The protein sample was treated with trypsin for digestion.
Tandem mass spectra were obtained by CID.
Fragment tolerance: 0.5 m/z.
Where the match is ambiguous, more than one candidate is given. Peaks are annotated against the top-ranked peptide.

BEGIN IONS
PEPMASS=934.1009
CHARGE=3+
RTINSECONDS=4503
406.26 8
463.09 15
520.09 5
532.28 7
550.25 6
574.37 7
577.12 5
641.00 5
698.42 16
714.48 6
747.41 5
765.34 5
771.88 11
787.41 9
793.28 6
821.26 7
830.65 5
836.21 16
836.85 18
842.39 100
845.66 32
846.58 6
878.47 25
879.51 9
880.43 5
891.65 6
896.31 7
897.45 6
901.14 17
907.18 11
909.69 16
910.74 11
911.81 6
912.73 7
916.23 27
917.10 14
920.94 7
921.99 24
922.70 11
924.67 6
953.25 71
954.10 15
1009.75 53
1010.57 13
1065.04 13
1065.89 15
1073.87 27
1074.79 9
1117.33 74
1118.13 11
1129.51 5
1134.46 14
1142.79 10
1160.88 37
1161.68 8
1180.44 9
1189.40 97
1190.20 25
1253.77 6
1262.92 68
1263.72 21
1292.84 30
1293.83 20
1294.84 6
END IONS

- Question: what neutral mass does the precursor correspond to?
  2799.281 Da, i.e. (m/z − 1.00728) × 3.

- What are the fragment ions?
  714.48 y6
924.67 y8
641.00 y11++
698.42 y12++
771.88 y13++
845.66 y14++
909.69 y15++
953.25 y16++
1009.75 y17++
1073.87 y18++
1117.33 y19++
1160.88 y20++
1189.40 y21++
793.28 y21+++
1262.92 y22++
842.39 y22+++
896.31 b8
1253.77 y22-H2O++
406.26 b3-H2O
550.25 b5-H2O
765.34 b7-H2O
878.47 b8-H2O
463.09 y8++ or b4-H2O
879.51 b8-H2O M+1

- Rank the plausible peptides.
  1. EFFGSSQLSQFM[Oxidation]DQNNPLSELTHK | 99%

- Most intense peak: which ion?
  Identity of m/z 842.39: y22+++ - the last 22 residues (FGSSQLSQFMDQNNPLSELTHK), charge 3+.

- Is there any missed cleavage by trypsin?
  It has none.

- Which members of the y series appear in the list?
  y6, y8, y11, y12, y13, y14, y15, y16, y17, y18, y19, y20, y21 and y22.